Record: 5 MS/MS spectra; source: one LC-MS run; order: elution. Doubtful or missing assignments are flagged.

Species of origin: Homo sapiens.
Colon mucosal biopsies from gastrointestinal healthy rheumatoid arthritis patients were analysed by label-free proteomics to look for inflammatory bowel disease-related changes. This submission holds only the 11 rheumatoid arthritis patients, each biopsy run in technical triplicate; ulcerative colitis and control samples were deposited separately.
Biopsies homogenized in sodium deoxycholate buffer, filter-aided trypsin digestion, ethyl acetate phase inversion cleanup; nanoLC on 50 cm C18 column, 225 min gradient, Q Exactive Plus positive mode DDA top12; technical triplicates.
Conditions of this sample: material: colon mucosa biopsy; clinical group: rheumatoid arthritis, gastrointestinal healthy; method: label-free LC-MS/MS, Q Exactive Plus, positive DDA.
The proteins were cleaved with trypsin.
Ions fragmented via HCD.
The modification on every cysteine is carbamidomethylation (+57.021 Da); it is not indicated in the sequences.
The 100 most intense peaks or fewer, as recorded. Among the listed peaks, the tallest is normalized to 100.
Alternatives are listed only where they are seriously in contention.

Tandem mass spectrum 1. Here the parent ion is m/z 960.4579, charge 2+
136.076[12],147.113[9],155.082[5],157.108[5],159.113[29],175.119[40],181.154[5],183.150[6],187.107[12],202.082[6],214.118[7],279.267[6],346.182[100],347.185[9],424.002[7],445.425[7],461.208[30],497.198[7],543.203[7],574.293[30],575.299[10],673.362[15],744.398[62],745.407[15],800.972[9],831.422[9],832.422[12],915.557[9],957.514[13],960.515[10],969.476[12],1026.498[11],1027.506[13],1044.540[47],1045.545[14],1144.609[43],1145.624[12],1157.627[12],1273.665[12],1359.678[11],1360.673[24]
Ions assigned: [(175.119, "y1 +R"), (346.182, "y3 +GN"), (461.208, "y4 +D"), (574.293, "y5 +I"), (673.362, "y6 +V"), (744.398, "y7 +A"), (957.514, "y9 +NV"), (1044.540, "y10 +S"), (1157.627, "y11 +L"), (1359.678, "y13 +SD"), (187.107, "b2 +SV"), (157.108, "y1-18"), (1027.506, "y10-17"), (543.203, "b6-17"), (159.113, "a2"), (202.082, "internal-NS"), (214.118, "internal-NV"), (347.185, "y3 13C"), (575.299, "y5 13C"), (745.407, "y7 13C"), (1045.545, "y10 13C"), (1360.673, "y13 13C")]
Shortlist:
1. SVGDNSSDLSNVAVIDGNR picked at isotope +1: 85%
Mods: none

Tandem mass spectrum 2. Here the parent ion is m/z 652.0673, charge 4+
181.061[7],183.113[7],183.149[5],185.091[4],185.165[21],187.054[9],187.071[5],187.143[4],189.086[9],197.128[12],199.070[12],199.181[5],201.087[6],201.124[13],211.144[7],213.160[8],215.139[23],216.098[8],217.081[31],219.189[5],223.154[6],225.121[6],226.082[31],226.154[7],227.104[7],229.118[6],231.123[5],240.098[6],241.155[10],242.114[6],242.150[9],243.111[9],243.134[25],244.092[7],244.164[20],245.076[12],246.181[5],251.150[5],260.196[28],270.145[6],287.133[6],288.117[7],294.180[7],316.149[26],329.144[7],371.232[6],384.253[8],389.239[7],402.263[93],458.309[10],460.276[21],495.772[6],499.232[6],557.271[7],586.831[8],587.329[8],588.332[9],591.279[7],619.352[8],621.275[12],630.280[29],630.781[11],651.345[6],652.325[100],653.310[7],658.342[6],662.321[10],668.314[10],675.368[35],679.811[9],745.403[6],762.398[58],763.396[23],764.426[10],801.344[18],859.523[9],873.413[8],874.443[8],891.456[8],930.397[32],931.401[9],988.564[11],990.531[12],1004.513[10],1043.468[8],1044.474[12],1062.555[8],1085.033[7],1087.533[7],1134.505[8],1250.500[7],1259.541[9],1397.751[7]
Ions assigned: [(260.196, "y2 +LK"), (389.239, "y3 +E"), (460.276, "y4 +A"), (588.332, "y5 +Q"), (675.368, "y6 +S"), (762.398, "y7 +S"), (1004.513, "y9 +NQ"), (557.271, "b5"), (801.344, "b7 +ED"), (930.397, "b8 +E"), (1043.468, "b9 +L"), (1259.541, "b11 +SE"), (630.280, "b11^2"), (679.811, "b12^2 +V"), (371.232, "y3-18"), (658.342, "y6-17"), (873.413, "y8-17"), (270.145, "b5-18^2"), (668.314, "b6-18"), (621.275, "b11-18^2"), (287.133, "internal-SQA"), (316.149, "internal-SEV"), (329.144, "internal-QAE"), (630.781, "b11^2 13C"), (763.396, "y7 13C"), (931.401, "b8 13C"), (1044.474, "b9 13C")]
Shortlist:
1. KHSGFEDELSEVLENQSSQAELK picked at isotope +1: 90%
Mods: none

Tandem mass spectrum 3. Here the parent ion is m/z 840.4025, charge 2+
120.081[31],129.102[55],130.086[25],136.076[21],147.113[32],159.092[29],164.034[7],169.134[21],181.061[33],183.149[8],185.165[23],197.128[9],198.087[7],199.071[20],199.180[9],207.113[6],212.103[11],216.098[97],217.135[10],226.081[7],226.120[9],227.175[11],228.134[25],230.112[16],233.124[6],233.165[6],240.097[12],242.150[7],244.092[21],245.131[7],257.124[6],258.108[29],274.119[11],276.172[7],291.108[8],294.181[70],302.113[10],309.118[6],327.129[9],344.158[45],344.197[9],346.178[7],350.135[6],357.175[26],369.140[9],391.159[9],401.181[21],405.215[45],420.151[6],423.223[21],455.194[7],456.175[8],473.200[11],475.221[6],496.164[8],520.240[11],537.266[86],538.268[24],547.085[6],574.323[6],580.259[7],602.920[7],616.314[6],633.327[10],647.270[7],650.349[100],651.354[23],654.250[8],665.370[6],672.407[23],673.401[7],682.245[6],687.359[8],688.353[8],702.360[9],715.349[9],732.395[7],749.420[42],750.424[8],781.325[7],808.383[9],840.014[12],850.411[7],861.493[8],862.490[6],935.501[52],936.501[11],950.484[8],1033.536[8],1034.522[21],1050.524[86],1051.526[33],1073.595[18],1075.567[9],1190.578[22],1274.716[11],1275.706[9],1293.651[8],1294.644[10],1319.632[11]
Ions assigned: [(147.113, "y1 +K"), (294.181, "y2 +F"), (423.223, "y3 +E"), (537.266, "y4 +N"), (650.349, "y5 +L"), (749.420, "y6 +V"), (935.501, "y7 +W"), (1050.524, "y8 +D"), (216.098, "b2 +SQ"), (344.158, "b3 +Q"), (473.200, "b4 +E"), (129.102, "y1-18"), (130.086, "y1-17"), (276.172, "y2-18"), (405.215, "y3-18"), (520.240, "y4-17"), (633.327, "y5-17"), (732.395, "y6-17"), (1190.578, "y9-17"), (1319.632, "y10-17"), (198.087, "b2-18"), (199.071, "b2-17"), (327.129, "b3-17"), (456.175, "b4-17"), (226.081, "internal-NE-18"), (228.134, "internal-LN"), (230.112, "internal-QE-28"), (240.097, "internal-QE-18"), (244.092, "internal-NE"), (257.124, "internal-QQ"), (258.108, "internal-QE"), (274.119, "internal-DW-28"), (302.113, "internal-DW"), (357.175, "internal-LNE"), (391.159, "internal-NEF"), (401.181, "internal-DWV"), (120.081, "imm(F)"), (159.092, "imm(W)"), (538.268, "y4 13C"), (651.354, "y5 13C"), (750.424, "y6 13C"), (936.501, "y7 13C"), (1051.526, "y8 13C")]
Shortlist:
1. SQQER(+0.98)DWVLNEFK: 99%
Mods: citrullination on R5

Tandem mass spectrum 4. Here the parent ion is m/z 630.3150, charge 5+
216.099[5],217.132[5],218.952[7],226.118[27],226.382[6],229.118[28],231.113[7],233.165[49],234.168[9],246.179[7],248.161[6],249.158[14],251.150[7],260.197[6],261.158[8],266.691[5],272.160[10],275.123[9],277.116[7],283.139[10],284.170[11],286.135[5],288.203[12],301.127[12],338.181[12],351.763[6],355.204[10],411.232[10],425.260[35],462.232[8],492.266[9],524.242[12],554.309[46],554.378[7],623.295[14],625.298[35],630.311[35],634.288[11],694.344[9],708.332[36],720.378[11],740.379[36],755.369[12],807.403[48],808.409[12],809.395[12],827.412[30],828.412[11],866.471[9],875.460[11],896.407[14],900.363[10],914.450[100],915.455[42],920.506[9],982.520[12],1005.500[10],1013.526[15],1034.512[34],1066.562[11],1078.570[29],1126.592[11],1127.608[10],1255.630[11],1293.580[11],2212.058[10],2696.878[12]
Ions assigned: [(288.203, "y2 +IR"), (425.260, "y3 +H"), (554.309, "y4 +E"), (740.379, "y5 +W"), (827.412, "y6 +S"), (914.450, "y7 +S"), (1013.526, "y8 +V"), (1126.592, "y9 +L"), (809.395, "y6-18"), (338.181, "internal-LSH"), (828.412, "y6 13C"), (915.455, "y7 13C")]
Shortlist:
1. LTLSHPSDAPQIQEMKEDLVSSWEHIR picked at isotope +1: 40%
2. LTLSHPSDAPQ(+0.98)IQEMKEDLVSSWEHIR: 25%
3. LTLSHPSDAPQIQ(+0.98)EMKEDLVSSWEHIR: 20%

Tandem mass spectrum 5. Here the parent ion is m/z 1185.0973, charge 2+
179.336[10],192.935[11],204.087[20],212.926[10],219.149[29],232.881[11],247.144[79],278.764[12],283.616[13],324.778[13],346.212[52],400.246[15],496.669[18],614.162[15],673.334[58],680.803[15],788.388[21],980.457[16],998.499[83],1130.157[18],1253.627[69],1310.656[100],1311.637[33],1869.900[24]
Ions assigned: [(673.334, "y5"), (998.499, "y8 +PLD"), (1253.627, "y11 +PAS"), (1310.656, "y12 +G"), (247.144, "b2 +FV"), (346.212, "b3 +V"), (219.149, "a2")]
Shortlist:
1. FVVIQNEDLGPASPLDSTFYR picked at isotope +1: 90%
Mods: none